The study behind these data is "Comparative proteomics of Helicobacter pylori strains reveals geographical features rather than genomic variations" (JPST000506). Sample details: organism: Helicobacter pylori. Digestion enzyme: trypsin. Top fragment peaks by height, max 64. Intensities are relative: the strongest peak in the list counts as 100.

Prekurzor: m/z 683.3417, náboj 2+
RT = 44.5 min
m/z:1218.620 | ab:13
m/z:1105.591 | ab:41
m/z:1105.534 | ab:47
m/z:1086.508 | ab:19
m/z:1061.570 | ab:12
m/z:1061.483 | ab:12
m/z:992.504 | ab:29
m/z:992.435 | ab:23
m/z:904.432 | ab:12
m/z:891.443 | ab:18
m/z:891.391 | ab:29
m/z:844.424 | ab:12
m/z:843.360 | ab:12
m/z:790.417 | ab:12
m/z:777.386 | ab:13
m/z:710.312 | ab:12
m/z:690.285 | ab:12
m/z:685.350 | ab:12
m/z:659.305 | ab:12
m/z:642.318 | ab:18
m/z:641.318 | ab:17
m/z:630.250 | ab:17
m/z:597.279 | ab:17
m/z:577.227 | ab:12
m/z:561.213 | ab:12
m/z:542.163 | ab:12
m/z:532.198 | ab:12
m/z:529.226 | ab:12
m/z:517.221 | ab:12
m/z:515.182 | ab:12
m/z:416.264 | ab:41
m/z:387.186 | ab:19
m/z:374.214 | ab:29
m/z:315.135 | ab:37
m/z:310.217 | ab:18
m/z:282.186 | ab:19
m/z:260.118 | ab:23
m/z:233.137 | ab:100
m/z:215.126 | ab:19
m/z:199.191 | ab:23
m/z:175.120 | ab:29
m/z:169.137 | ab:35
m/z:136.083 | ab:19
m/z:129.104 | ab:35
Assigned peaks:
y1 175.120
a2 233.137
b3-CH4SO 310.217
int(QDA) 315.135
b3 374.214
y7-NH3²⁺ 387.186
y4 416.264
y6-H2O 641.318
y6-NH3 642.318
y7 790.417
y8 891.443
y9 992.504
y10 1105.591
y11 1218.620
Peptide call: M(+15.99)IITTMQDAIGR (50%) / M(+15.99)ILTTMQDAIGR (50%)
The sequence fits with Ile and with Leu.